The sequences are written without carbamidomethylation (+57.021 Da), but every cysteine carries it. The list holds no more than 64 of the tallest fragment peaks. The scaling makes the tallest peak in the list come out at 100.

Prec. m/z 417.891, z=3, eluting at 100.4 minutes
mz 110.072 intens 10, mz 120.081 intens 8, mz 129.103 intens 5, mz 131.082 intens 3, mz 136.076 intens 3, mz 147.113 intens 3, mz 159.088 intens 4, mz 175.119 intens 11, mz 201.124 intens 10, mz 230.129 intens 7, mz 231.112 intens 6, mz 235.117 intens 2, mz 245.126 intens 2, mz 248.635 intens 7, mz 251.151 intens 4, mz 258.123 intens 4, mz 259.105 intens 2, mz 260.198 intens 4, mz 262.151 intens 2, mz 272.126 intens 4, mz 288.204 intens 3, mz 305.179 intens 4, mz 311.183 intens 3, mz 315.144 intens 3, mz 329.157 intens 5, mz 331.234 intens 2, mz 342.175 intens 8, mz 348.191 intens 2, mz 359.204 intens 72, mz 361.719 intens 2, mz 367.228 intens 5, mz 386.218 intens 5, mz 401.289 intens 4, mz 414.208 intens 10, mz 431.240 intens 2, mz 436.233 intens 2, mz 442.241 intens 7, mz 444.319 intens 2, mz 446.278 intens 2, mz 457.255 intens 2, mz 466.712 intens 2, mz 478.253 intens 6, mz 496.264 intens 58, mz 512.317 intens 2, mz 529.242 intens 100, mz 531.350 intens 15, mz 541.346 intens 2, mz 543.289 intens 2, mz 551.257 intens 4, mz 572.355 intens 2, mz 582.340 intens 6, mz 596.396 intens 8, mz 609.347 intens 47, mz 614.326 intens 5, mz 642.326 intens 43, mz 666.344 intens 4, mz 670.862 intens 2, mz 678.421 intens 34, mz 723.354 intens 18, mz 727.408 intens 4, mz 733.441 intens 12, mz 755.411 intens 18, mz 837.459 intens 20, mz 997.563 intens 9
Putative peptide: [Gln->pyro-Glu]-QFGVDILHPSR
Match confidence: 0.99
Could also be: none found
Theoretical neutral mass: 1250.6408 Da
Matched intensity: 40%
Cleavages seen: 8 of 10
Neutral mass: 1250.651 Da
Assignments:
- H immonium, 110.072
- F immonium, 120.081
- y1, 175.119
- a2, 231.112
- y2-NH3, 245.126
- y4^2+, 248.635
- b2, 259.105
- y2, 262.151
- internal-GVD, 272.126
- y5^2+, 305.179
- y3-NH3, 342.175
- y3, 359.204
- y6^2+, 361.719
- y4-H2O, 478.253
- y4, 496.264
- y5, 609.347
- y7, 837.459
Further peaks fit a co-eluting peptide: SAFSLALK (2+), giving y1 147.113, y2 260.198, y3 331.234, y4 444.319, y5 531.350, y6 678.421

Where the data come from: The study covers Homo sapiens and Toxoplasma gondii RH. Cleaved with trypsin. Instrument of acquisition: Q Exactive HF.